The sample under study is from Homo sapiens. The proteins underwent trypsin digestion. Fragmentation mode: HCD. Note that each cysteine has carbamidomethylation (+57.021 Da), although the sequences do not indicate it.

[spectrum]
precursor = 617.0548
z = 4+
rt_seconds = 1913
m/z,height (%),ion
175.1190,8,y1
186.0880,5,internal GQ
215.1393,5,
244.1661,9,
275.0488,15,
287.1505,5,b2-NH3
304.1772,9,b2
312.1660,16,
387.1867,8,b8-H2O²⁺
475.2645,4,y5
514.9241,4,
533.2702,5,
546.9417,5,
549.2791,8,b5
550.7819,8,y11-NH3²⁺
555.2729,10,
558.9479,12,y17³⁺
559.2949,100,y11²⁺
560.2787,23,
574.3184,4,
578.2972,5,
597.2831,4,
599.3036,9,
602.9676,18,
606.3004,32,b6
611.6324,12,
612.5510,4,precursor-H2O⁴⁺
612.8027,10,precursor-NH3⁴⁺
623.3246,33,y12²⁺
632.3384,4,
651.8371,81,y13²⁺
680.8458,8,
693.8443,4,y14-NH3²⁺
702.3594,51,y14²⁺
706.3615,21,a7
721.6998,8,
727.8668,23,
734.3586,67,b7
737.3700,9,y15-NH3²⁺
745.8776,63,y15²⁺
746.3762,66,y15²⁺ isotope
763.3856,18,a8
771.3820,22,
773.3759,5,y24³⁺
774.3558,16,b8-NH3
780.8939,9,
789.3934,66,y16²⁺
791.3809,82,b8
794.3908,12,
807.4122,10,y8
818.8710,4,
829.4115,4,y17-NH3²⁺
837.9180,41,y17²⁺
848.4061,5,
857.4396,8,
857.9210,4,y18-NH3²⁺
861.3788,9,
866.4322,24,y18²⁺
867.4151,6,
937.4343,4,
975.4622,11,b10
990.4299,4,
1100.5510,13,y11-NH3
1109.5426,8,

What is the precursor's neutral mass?
2464.190 Da, found by subtracting 1.00728 from the m/z and multiplying the difference by 4.

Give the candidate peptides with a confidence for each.
FRTGSGQGPSSTGQPGRGFQSGVGR (very strong, 99%)